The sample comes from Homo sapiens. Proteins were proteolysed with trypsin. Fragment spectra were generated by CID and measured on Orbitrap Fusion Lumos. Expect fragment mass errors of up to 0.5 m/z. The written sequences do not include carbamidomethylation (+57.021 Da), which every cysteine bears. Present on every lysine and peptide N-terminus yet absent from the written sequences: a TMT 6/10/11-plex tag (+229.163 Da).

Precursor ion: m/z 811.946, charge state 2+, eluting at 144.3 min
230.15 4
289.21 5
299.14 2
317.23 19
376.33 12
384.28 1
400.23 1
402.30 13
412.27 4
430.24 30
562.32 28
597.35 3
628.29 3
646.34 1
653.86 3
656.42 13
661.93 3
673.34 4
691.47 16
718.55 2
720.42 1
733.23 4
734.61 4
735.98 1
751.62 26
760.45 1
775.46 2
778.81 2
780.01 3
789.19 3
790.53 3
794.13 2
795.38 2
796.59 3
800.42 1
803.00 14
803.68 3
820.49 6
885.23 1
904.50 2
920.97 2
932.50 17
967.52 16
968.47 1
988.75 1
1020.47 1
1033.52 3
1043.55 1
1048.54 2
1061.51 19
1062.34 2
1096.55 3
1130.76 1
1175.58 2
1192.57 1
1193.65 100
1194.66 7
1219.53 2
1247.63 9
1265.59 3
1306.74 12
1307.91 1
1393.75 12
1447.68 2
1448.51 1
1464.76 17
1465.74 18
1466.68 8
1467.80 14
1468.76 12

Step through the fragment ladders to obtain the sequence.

Given a precursor m/z of 811.946 and a charge of 2+, the neutral mass equals 1621.877 Da.

y series, read from the C-terminus, beginning at water plus a proton (19.018):
y1 376.33: +357.31 = K(+229.16)
y2 562.32: +185.99 = W
y3 691.47: +129.15 = E
y4 820.49: +129.02 = E
y5 967.52: +147.03 = F
y6 1096.55: +129.03 = E
y7 1193.65: +97.10 = P
y8 1306.74: +113.09 = L/I
From the last y ion up to MH+: 316.14 = S with the terminal +229.16

Reading the b ions from the N-terminus, with a proton (1.007) as the start:
b1 317.23: +316.22 = S with the terminal +229.16
b2 430.24: +113.01 = L/I
b4 656.42: +226.18 = a gap (could be E + P, or L/I + L/I, in either order)
b6 932.50: +276.08 = a gap (could be E + F, or E + M(+15.99), or L/I + Y, in either order)
b7 1061.51: +129.01 = E
b8 1247.63: +186.12 = W
Subtracting water and the last b ion from MH+: 357.24 = K(+229.16)

Calculated mass 1621.876 Da; matched peptide SLPEFEEWK. These steps cannot tell L from I.

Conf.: 99%
Peaks accounted for: a1 (289.21) | b1 (317.23) | y1 (376.33) | a2 (402.30) | b2-H2O (412.27) | b2 (430.24) | y2 (562.32) | y7 2+ (597.35) | y8 2+ (653.86) | b4 (656.42) | y3-H2O (673.34) | y3 (691.47) | precursor-H2O 2+ (803.00) | y4 (820.49) | b6 (932.50) | y5 (967.52) | y5 13C (968.47) | a7 (1033.52) | b7-H2O (1043.55) | b7 (1061.51) | b7 13C (1062.34) | y6 (1096.55) | y7-H2O (1175.58) | y7 (1193.65) | y7 13C (1194.66) | b8 (1247.63) | y8 (1306.74) | y8 13C (1307.91)